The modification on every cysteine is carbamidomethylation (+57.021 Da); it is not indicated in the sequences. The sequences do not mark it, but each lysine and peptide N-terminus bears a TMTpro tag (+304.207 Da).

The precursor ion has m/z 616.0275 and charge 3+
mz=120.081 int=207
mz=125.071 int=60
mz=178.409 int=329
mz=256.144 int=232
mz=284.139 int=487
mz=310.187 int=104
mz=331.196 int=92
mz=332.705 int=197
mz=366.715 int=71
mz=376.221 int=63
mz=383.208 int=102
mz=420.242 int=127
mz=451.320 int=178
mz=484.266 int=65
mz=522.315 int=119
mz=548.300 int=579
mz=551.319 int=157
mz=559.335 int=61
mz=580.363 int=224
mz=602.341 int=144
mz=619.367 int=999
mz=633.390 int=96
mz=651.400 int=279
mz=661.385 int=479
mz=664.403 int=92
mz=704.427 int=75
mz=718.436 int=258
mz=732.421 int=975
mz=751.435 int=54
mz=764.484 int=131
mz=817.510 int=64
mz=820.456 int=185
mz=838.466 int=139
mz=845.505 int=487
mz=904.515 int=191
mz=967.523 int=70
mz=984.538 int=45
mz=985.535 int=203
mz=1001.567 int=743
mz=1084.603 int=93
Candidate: DQLALPWVPPHLR
Chance of being right: 0.99
Chemical formula: C81[13C]7H137N21[15N]2O20; Precursor mass error: +1.1 ppm; Share of listed intensity explained: 68%; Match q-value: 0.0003; Protein: Coiled-coil domain-containing protein 22 (CCDC22, O60826); Protein positions: 136-148; Taxon: Homo sapiens; Neutral mass: 1845.061 Da
Matched peaks:
mz=120.081 int=207 "none"
mz=125.071 int=60 "none"
mz=178.409 int=329 "none"
mz=256.144 int=232 "int(PW-CO)"
mz=284.139 int=487 "int(PW)"
mz=310.187 int=104 "y5++"
mz=331.196 int=92 "none"
mz=332.705 int=197 "none"
mz=366.715 int=71 "none"
mz=376.221 int=63 "none"
mz=383.208 int=102 "int(PWV)"
mz=420.242 int=127 "b1"
mz=451.320 int=178 "none"
mz=484.266 int=65 "none"
mz=522.315 int=119 "y4"
mz=548.300 int=579 "b2"
mz=551.319 int=157 "none"
mz=559.335 int=61 "none"
mz=580.363 int=224 "none"
mz=602.341 int=144 "y5-NH3"
mz=619.367 int=999 "y5"
mz=633.390 int=96 "a3"
mz=651.400 int=279 "none"
mz=661.385 int=479 "b3"
mz=664.403 int=92 "none"
mz=704.427 int=75 "a4"
mz=718.436 int=258 "y6"
mz=732.421 int=975 "b4"
mz=751.435 int=54 "none"
mz=764.484 int=131 "none"
mz=817.510 int=64 "a5"
mz=820.456 int=185 "none"
mz=838.466 int=139 "none"
mz=845.505 int=487 "b5"
mz=904.515 int=191 "y7"
mz=967.523 int=70 "none"
mz=984.538 int=45 "y8-NH3"
mz=985.535 int=203 "none"
mz=1001.567 int=743 "y8"
mz=1084.603 int=93 "none"

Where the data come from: Species sampled: Homo sapiens. Sample details: strain: HCT116; material: cell lysate; extract: soluble fraction after 48-58 °C heat gradient; multiplexed treatments: water control, O-acetyl-ADP-ribose, ADP-ribose, nicotinamide, NAD, AMP (1 mM each). Proteolysis was carried out with trypsin. These are HCD spectra acquired on Orbitrap Fusion Lumos.